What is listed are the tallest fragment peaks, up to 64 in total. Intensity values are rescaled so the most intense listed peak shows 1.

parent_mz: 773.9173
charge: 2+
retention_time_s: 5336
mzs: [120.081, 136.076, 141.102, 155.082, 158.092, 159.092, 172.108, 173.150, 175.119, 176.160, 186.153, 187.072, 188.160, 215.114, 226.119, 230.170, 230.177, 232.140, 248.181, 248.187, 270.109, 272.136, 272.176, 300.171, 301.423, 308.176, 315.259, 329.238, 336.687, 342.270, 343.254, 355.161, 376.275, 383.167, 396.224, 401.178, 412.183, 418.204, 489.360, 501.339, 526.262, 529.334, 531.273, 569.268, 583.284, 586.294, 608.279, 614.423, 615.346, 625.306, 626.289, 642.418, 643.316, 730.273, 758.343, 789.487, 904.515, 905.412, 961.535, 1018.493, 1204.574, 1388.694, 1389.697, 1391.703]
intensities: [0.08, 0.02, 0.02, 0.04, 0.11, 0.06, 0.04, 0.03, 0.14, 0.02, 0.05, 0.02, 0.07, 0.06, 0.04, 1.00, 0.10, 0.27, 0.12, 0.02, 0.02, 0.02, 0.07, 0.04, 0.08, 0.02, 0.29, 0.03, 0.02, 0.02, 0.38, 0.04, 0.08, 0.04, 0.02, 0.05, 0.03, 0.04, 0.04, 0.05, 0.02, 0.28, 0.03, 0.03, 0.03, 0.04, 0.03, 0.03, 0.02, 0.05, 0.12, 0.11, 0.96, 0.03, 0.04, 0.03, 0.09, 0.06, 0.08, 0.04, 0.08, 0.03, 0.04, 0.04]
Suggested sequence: (+229.16)-IWIFDGPAGEGR
Confidence: 0.99
Could also be: none found
PTMs: a TMT 6/10/11-plex tag on the N-terminus
Formula: C69[13C]4H108N17[15N]O19
Precursor error: +3.7 ppm
Matched intensity: 81%
Bonds covered: 9 of 11
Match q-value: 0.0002
Protein's organism: Mus musculus
Neutral mass: 1545.820 Da
Ions assigned:
intact tag: 230.170
y7: 643.316
b1: 343.254
a1: 315.259
b2: 529.334
y2: 232.140
y1: 175.119
y7-NH3: 626.289
b3: 642.418
y1-NH3: 158.092
b5: 904.515
b6: 961.535
y11: 1204.574
immonium F: 120.081
internal WI-CO: 272.176
y2-NH3: 215.114
immonium W: 159.092
y9: 905.412
a2: 501.339
y7-H2O: 625.306
y4-NH3: 401.178
internal WI: 300.171
y6: 586.294
y10: 1018.493
internal GPA: 226.119
internal GP: 155.082
internal PAGE: 355.161
y4: 418.204
y8: 758.343
internal PAGEG: 412.183
a3: 614.423
b4: 789.487
y6-NH3: 569.268
internal GE: 187.072
internal DGP: 270.109

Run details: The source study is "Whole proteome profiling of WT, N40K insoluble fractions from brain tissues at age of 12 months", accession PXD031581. The sample derives from Mus musculus. Sample conditions: run type: fraction series; material: hippocampus; time: 12 months of age; extract: RIPA-insoluble fraction (8 M urea, 2% SDS); tmt mix: wild type and N40K transgenic; fraction: 30. Cleaved with trypsin. Recorded with HCD fragmentation (instrument: Q Exactive HF).